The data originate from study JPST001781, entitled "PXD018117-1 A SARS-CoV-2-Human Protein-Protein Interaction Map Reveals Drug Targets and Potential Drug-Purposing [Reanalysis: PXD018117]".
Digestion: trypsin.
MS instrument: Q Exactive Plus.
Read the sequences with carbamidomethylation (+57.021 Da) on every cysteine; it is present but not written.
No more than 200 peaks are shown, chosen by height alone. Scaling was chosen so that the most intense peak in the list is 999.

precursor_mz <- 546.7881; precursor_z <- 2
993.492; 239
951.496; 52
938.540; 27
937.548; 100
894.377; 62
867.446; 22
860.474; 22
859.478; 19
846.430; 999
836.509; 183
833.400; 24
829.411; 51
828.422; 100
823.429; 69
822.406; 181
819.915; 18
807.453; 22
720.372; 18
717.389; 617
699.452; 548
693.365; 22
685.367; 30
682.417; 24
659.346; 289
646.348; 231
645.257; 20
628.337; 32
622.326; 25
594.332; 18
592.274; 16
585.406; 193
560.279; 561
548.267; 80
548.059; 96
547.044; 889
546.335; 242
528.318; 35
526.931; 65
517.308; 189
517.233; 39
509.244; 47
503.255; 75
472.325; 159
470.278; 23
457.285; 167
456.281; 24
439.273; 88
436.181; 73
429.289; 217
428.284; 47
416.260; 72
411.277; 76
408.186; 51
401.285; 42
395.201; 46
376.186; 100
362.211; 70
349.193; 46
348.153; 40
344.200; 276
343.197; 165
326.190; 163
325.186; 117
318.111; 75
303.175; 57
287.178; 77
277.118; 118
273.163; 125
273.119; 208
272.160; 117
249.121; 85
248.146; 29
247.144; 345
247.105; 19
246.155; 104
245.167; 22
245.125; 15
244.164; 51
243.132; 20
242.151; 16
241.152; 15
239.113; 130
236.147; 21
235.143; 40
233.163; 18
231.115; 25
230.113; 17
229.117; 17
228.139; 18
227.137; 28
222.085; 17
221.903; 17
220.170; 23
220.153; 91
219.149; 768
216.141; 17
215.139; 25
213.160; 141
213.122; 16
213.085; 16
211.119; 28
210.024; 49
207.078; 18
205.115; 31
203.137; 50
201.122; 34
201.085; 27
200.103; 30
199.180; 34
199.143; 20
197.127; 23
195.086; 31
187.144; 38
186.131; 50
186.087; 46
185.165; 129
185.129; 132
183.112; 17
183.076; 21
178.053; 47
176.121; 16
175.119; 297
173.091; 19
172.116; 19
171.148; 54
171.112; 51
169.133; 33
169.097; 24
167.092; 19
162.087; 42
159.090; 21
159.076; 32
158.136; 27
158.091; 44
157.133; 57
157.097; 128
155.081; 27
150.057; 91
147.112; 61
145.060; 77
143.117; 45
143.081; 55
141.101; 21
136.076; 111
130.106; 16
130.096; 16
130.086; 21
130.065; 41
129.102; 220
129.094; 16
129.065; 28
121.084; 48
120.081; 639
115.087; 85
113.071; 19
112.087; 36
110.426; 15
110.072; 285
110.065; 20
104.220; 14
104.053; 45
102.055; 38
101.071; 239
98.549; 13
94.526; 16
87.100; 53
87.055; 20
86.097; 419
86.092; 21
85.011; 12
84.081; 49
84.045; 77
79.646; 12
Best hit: VFEAETLQR
Probability correct: 0.99
Modifications: none
Chemical formula: C48H77N13O16
Intensity explained: 38%
Bonds covered: 8 of 8
Residues whose order the peaks leave open: none
Ion assignments: 84.045 Imm-E-H2O | 86.097 Imm-L/I | 87.100 Imm-L/I 13C | 101.071 Imm-Q | 102.055 Imm-E | 112.087 Imm-R-NH3 | 120.081 Imm-F | 121.084 Imm-F 13C | 158.091 y1-NH3 | 175.119 y1 | 176.121 y1 13C | 219.149 a2 | 220.153 a2 13C | 247.144 b2 | 248.146 b2 13C | 303.175 y2 | 325.186 int. TLQ-H2O | 343.197 int. TLQ | 348.153 int. FEA | 376.186 b3 | 416.260 y3 | 517.308 y4 | 628.337 y5-H2O | 646.348 y5 | 717.389 y6 | 828.422 y7-H2O | 829.411 y7-NH3 | 846.430 y7 | 993.492 y8